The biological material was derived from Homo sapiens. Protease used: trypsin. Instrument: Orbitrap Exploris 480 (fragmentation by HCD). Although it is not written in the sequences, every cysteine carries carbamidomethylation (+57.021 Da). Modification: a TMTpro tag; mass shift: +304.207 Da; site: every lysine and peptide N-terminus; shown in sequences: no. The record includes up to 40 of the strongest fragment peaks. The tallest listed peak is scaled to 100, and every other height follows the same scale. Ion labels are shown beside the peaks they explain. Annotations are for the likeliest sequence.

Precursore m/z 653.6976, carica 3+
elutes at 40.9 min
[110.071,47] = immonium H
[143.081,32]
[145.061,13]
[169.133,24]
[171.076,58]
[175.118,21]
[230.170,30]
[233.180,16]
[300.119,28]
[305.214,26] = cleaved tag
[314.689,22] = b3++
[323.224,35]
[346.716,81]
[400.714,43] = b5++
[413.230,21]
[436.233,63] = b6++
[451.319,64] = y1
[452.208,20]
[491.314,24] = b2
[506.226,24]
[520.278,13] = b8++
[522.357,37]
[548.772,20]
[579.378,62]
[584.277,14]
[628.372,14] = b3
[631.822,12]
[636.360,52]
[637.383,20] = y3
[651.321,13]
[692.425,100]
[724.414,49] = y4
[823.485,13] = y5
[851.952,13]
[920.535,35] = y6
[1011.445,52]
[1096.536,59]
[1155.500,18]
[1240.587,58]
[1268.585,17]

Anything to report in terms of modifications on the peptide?
Yes, list deamidation on N4.

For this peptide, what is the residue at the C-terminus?
K (lysine).

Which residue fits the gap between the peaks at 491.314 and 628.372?
Spacing 137.058 -> histidine (H), residue mass 137.059.

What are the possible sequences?
SVHN(+0.98)GAPAPVSGEK
P(correct): 95%

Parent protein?
Collagen alpha-3(VI) chain (COL6A3, P12111), residues 1015 to 1028.

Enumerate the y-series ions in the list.
y1, y3, y4, y5 and y6.

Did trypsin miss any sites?
No.

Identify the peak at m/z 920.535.
Assignment for m/z 920.535: y6, i.e. the last 6 residues (PVSGEK), charge 1+.